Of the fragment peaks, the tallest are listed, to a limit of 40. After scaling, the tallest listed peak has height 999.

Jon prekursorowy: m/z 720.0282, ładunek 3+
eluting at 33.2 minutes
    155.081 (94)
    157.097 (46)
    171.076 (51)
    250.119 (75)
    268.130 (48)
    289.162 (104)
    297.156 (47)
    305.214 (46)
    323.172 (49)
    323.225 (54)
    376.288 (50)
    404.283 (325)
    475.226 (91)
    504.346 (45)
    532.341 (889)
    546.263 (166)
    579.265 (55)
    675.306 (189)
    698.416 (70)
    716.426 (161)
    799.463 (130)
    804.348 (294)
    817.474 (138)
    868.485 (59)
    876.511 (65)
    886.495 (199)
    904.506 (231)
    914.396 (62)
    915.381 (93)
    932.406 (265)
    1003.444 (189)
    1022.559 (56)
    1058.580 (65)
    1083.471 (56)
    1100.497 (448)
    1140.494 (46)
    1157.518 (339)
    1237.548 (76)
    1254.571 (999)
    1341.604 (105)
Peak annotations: y2 (289.162), y4 (475.226), y5 (546.263), y6 (675.306), y7 (804.348), y8 (932.406), y9 (1003.444), y10 (1100.497), y11 (1157.518), y11 2+ (579.265), y12 (1254.571), y13 (1341.604), b1 (404.283), b2 (532.341), b4 (716.426), b5 (817.474), b6 (904.506), b8 (1058.580), y8-H2O (914.396), y8-NH3 (915.381), y10-NH3 (1083.471), y11-NH3 (1140.494), y12-NH3 (1237.548), b4-H2O (698.416), b5-H2O (799.463), b6-H2O (886.495), a1 (376.288), a2 (504.346), a6 (876.511), int PG (155.081), int PAQ (297.156), int PGPA (323.172), intact tag (305.214)
Rank 1: (+304.21)-VQPSTSPGPAQEEAGENR
Assignment confidence: almost certain, 99%
Not ruled out: nothing close
Formula: C83[13C]7H145N25[15N]2O34
Calculated monoisotopic mass: 2157.0623 Da
Mass error: +0.2 ppm
Explained intensity: 94%
Cleavages seen: 14 of 17
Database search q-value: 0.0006
Protein match: NHS-like 1 (Nhsl1, A0A8I6ASC1)
Position in protein: 1354-1371
Protein's organism: Rattus norvegicus
Specificity: one end was not made by the enzyme
Residues the ladder does not order: P3-S4, G15-E16, N17-R18

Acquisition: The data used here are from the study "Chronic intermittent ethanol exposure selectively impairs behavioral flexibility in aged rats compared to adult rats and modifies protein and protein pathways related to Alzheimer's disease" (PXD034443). Sample source (organism): Rattus norvegicus. Conditions of this sample: material: hippocampus; time: aged (70 weeks old at start); tmt mix: ethanol gavage and water gavage rats; fraction: 12. Proteins were subjected to digestion with trypsin. These spectra were measured on Q Exactive HF.